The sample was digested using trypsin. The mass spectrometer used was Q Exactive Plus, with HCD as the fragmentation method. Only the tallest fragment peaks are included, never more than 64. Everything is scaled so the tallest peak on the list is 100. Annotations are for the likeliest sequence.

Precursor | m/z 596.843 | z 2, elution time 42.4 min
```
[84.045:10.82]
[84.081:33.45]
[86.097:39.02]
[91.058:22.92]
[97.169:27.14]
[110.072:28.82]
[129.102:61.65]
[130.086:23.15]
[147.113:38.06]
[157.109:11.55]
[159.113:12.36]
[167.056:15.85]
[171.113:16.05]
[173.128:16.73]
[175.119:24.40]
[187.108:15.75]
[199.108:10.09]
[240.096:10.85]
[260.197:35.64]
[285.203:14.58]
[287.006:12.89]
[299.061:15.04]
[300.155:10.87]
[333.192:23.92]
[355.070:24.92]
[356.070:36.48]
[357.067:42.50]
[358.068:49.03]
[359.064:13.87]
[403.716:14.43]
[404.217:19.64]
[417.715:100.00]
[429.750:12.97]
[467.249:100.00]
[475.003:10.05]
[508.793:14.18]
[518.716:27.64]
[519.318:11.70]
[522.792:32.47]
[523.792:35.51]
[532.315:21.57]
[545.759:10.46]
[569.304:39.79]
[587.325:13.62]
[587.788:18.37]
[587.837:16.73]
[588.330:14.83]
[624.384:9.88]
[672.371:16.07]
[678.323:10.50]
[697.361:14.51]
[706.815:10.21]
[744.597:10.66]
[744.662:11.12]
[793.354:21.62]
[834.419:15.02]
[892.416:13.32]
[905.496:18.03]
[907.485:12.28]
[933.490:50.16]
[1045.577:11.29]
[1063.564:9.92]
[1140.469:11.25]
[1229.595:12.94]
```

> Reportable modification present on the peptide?
The answer is no.

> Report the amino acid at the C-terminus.
Lysine, i.e. K.

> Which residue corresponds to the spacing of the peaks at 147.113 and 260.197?
A difference of 113.084 is observed; it matches leucine or isoleucine (L/I), residue mass 113.084.

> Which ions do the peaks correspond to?
b7²⁺: 417.72
b8²⁺: 467.25
y1-H2O: 129.10
b8: 933.49
b5: 569.30
L/I immonium: 86.10
y1: 147.11
y2: 260.20
b9²⁺: 523.79
K-NH3 immonium: 84.08
H immonium: 110.07
y1-NH3: 130.09
a8: 905.50
prec-H2O²⁺: 587.84
b7: 834.42
prec-NH3²⁺: 588.33
b6: 697.36
Q-NH3 immonium: 84.05
y5: 624.38

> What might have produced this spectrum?
#1 RLPSDQHVIK [confident]

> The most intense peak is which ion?
The peak at m/z 417.715 is b7²⁺: the first 7 residues (RLPSDQH), charge 2+.

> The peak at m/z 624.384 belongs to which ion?
That's y5 at m/z 624.384, in other words the last 5 residues (QHVIK), charge 1+.

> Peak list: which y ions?
y1, y2 and y5.